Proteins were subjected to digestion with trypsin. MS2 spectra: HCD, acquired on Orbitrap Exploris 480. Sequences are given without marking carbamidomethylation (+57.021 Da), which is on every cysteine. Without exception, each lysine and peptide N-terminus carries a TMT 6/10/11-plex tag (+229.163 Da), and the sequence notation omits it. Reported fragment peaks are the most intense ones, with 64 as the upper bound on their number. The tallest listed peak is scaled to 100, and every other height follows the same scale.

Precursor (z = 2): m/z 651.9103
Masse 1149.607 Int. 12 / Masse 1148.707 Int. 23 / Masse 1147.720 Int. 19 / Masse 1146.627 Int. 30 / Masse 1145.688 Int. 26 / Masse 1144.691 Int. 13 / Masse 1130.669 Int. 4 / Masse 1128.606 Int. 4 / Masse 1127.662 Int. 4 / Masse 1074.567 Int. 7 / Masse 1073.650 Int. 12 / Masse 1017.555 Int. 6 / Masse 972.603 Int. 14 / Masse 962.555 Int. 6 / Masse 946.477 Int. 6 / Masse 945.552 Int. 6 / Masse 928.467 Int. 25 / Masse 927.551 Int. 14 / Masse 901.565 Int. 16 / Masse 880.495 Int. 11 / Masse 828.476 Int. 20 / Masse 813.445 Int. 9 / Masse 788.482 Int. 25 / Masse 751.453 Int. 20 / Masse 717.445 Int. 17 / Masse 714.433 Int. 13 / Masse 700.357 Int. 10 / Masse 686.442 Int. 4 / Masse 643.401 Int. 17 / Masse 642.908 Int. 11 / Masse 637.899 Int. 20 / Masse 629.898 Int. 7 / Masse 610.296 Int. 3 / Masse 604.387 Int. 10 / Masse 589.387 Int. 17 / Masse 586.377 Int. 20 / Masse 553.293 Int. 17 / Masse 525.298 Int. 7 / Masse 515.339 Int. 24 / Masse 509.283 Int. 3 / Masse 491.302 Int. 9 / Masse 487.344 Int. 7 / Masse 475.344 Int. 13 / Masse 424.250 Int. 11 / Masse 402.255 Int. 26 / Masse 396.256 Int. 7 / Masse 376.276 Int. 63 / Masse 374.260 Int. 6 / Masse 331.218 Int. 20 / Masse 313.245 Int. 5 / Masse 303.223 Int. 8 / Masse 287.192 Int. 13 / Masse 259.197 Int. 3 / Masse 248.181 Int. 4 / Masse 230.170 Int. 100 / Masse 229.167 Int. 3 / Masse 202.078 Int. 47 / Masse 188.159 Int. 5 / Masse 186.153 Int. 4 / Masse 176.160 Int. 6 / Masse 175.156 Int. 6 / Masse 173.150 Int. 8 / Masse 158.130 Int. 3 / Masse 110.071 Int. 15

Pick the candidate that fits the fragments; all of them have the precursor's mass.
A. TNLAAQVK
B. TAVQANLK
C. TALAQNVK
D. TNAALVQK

Final answer: C, TALAQNVK. Matches (b and y ions) = 6 for A, 6 for B, 14 for C and 4 for D.

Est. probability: 99%
Fragment assignments:
* 230.170 = intact tag
* 376.276 = y1
* 402.255 = b2
* 788.482 = y5
* 515.339 = b3
* 828.476 = b6
* 331.218 = b1
* 586.377 = b4
* 643.401 = p-NH3 2+
* 717.445 = y4
* 589.387 = y3
* 901.565 = y6
* 927.551 = b7
* 972.603 = y7
* 714.433 = b5
* 475.344 = y2
* 642.908 = p-H2O 2+
* 303.223 = a1
* 487.344 = a3
* 374.260 = a2
* 686.442 = a5